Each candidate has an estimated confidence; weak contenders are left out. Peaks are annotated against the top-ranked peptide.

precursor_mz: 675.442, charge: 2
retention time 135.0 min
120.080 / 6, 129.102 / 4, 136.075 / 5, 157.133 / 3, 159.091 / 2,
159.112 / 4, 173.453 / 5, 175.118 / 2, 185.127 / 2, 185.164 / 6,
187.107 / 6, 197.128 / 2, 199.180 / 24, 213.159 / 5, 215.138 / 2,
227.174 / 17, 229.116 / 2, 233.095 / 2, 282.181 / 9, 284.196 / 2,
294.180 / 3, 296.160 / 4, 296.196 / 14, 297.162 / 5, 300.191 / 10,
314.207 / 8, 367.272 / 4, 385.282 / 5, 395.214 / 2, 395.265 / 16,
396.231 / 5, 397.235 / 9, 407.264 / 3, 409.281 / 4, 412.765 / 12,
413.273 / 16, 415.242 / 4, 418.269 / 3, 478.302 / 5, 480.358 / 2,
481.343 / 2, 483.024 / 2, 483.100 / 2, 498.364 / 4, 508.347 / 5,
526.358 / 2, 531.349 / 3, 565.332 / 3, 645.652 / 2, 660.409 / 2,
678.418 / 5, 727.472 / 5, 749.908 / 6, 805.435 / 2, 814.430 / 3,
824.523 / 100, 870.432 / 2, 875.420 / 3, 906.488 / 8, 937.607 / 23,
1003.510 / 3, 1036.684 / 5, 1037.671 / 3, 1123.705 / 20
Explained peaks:
ion	m/z
y4	418.269
y5 +I	531.349
y7 +PV	727.472
y8 +P	824.523
y8^2	412.765
y9 +L	937.607
y10 +V	1036.684
y11 +S	1123.705
b2 +LL	227.174
b3 +S	314.207
b4 +V	413.273
b5 +L	526.358
y1-H2O	129.102
b3-H2O	296.196
b4-H2O	395.265
b5-H2O	508.347
a2	199.180
a4	385.282
a5	498.364
int. IA-CO	157.133
int. SV-CO	159.112
int. IA	185.127
int. VL-CO	185.164
int. SV	187.107
int. PV	197.128
int. VL	213.159
int. LSV-H2O	282.181
int. VIA	284.196
int. PPV	294.180
int. LSV	300.191
int. VLPP	407.264
int. PPVIA	478.302
int. PPVIAS	565.332
Assignment: LLSVLPPVIASLK (0.99)
Molecular formula: C65H116N14O16; Theoretical neutral mass: 1348.8694 Da; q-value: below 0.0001; Observed mass: 1348.869 Da; Residues whose order the peaks leave open: P7-V8, A10-K13

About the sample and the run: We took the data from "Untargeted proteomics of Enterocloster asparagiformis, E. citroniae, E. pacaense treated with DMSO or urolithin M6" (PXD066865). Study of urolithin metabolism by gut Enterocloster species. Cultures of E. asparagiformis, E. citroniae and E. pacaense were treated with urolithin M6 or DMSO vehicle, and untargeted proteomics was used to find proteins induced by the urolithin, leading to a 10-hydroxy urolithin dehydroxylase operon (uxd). The proteins had been digested by trypsin. Instrument of acquisition: Orbitrap Fusion.